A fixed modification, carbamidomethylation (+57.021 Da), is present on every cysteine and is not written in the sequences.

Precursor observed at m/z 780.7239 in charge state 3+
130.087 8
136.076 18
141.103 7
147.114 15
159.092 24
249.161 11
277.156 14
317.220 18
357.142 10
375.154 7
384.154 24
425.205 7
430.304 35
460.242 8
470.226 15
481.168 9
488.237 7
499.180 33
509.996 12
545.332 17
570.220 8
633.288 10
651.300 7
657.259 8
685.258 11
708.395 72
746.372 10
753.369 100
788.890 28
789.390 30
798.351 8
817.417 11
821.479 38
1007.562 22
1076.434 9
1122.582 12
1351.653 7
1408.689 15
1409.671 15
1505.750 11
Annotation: 147.114 is y_1 +K, 317.220 is y_3 +GI, 430.304 is y_4 +L, 545.332 is y_5 +D, 708.395 is y_6 +Y, 821.479 is y_7 +I, 1007.562 is y_8 +W, 1122.582 is y_9 +D, 1351.653 is y_12 +GGD, 1408.689 is y_13 +G, 753.369 is y_14^2 +P, 788.890 is y_15^2 +A, 375.154 is b_4, 488.237 is b_5 +L, 651.300 is b_6 +Y, 130.087 is y_1-17, 357.142 is b_4-18, 470.226 is b_5-18, 633.288 is b_6-18, 746.372 is b_7-18, 817.417 is b_8-18, 460.242 is a_5, 249.161 is LY-28 internal, 277.156 is LY internal, 384.154 is PGGGD internal, 499.180 is PGGGDD internal, 136.076 is imm. Y, 159.092 is imm. W, 789.390 is y_15^2 M+1
Top hit: GSETLYLAPGGGDDWIYDLGIK, 99%
Formula: C107H158N24O35 | Precursor error: +7.6 ppm | Explained intensity: 86% | Bonds covered: 15 of 21 | Organism: Homo sapiens | Neutral mass: 2339.150 Da

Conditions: Sample: Homo sapiens. Fragmentation | HCD.